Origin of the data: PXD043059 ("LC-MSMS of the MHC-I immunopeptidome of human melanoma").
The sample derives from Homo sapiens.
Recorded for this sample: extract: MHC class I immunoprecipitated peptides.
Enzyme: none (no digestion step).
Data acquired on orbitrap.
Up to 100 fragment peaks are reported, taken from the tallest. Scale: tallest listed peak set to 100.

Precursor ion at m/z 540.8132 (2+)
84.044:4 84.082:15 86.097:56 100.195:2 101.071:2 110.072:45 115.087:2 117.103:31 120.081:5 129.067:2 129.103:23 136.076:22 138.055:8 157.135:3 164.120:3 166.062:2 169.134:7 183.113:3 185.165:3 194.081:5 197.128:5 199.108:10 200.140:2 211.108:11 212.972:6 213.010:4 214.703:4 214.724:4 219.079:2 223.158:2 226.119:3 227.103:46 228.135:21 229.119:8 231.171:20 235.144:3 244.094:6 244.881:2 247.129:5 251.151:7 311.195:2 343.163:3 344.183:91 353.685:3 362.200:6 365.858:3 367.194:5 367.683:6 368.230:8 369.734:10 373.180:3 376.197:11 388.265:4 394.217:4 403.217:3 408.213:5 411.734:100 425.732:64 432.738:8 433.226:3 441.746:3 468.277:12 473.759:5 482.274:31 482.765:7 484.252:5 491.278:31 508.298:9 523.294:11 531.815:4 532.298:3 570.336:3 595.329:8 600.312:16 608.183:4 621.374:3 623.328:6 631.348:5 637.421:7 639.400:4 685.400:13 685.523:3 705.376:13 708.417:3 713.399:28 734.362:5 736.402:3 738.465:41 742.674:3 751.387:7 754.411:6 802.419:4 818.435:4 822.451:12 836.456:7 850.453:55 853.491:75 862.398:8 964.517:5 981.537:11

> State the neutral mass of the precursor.
The expression (m/z − 1.00728) × 2 evaluates to 1079.612 Da.

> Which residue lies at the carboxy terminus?
V, that is, valine.

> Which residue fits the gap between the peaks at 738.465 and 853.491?
It works out to 115.026, which fits aspartate (D) (residue mass 115.027).

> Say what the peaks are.
231.17: y2 +LV, 368.23: y3 +H, 637.42: y5 +RI, 738.47: y6 +T, 369.73: y6^2+, 853.49: y7 +D, 491.28: y8^2+ +Q, 228.14: b2 +VQ, 343.16: b3 +D, 600.31: b5 +TR, 713.40: b6 +I, 850.45: b7 +H, 425.73: b7^2+, 482.27: b8^2+ +L, 964.52: y8-NH3, 482.77: y8-NH3^2+, 211.11: b2-NH3, 473.76: b8-NH3^2+, 200.14: a2, 685.40: a6, 532.30: p-NH3^2+, 223.16: int IH-CO, 244.09: int QD, 251.15: int IH, 508.30: int TRIH, 84.04: imm. Q-NH3, 86.10: imm. L/I, 101.07: imm. Q, 110.07: imm. H

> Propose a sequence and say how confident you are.
VQDTRIHLV (confidence 99%)

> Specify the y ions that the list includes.
y2, y3, y5, y6, y7 and y8.

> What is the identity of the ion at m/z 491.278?
m/z 491.278 is due to y8^2+, that is, the last 8 residues (QDTRIHLV), charge 2+.

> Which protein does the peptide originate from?
Adipocyte enhancer-binding protein 1 (AEBP1, Q8IUX7), residues 657 to 665.

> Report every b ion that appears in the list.
b2, b3, b5, b6, b7 and b8.